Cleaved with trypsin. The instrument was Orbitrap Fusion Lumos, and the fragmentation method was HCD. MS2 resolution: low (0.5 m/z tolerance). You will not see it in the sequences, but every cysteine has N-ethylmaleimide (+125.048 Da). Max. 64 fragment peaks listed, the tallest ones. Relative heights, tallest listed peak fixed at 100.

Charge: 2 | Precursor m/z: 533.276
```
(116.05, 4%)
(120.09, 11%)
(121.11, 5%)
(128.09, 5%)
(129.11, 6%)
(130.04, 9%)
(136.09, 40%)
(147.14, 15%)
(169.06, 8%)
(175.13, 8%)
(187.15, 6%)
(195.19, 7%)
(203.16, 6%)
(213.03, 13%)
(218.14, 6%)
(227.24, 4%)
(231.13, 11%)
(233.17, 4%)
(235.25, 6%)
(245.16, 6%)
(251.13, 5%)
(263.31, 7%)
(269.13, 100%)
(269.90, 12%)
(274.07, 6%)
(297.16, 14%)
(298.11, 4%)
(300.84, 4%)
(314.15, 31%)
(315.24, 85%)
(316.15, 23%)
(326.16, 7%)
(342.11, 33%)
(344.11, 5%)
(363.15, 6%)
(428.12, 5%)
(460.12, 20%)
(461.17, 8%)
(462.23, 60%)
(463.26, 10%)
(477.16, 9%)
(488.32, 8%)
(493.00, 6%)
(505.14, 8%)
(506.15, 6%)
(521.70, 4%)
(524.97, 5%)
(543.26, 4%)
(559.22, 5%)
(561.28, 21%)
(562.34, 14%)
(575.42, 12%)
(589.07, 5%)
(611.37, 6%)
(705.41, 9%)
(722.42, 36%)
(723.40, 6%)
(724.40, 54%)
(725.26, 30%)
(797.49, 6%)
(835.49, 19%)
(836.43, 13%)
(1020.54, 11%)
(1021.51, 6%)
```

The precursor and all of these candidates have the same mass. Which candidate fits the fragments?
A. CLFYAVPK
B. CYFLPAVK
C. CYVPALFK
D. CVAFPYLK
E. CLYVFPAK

It's E: CLYVFPAK. Matches (b and y ions) = 5 for A, 1 for B, 2 for C, 1 for D and 9 for E.

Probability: 99%
Explained peaks: 315.24 y3; 462.23 y4; 724.40 y6; 136.09 imm. Y; 342.11 b2; 314.15 a2; 725.26 y6 isotope; 561.28 y5; 147.14 y1; 297.16 y3-H2O; 120.09 imm. F; 463.26 y4 isotope; 130.04 y1-NH3; 477.16 a3; 505.14 b3; 218.14 y2; 129.11 y1-H2O